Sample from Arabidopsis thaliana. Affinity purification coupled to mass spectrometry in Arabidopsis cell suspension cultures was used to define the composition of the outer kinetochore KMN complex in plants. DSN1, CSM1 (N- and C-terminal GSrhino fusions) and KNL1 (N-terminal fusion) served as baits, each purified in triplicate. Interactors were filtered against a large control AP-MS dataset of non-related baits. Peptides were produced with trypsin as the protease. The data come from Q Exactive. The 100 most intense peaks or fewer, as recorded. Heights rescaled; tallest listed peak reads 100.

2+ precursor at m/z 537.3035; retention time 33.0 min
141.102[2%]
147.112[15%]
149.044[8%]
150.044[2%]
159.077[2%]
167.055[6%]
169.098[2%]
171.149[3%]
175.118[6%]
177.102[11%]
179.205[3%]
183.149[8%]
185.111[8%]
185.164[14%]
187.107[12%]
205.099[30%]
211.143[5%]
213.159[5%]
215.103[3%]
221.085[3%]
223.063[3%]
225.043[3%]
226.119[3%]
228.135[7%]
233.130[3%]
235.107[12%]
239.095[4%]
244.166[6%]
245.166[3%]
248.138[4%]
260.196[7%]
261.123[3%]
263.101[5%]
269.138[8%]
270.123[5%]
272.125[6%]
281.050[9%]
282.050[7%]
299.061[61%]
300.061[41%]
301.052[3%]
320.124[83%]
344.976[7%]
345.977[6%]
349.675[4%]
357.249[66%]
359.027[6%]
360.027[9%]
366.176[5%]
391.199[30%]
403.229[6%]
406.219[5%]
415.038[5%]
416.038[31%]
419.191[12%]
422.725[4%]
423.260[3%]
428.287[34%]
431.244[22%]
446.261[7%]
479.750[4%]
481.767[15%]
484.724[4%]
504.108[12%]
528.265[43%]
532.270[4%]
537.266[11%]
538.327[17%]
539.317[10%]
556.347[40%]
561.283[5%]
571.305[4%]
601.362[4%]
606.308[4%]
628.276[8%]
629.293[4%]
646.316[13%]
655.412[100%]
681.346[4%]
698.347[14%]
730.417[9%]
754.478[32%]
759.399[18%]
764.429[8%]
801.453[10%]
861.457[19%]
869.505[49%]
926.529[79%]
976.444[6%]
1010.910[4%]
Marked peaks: 147.11 is y1, 260.20 is y2, 357.25 is y3, 428.29 is y4, 556.35 is y5, 655.41 is y6, 754.48 is y7, 869.51 is y8, 926.53 is y9, 205.10 is b2, 320.12 is b3, 419.19 is b4, 646.32 is b6, 539.32 is y5-NH3, 629.29 is b6-NH3, 177.10 is a2, 391.20 is a4, 141.10 is internal-AP-CO, 169.10 is internal-AP, 183.15 is internal-PL-CO, 187.11 is internal-DV-CO, 211.14 is internal-PL, 215.10 is internal-DV, 228.14 is internal-VQ, 272.13 is internal-GDV
Suggested sequence: FGDVVQAPLK (0.99)
Elemental formula: C50H80N12O14
Precursor mass error: +0.7 ppm
Share of listed intensity explained: 53%
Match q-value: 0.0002
Precursor neutral mass: 1072.592 Da
Residues whose order the peaks leave open: none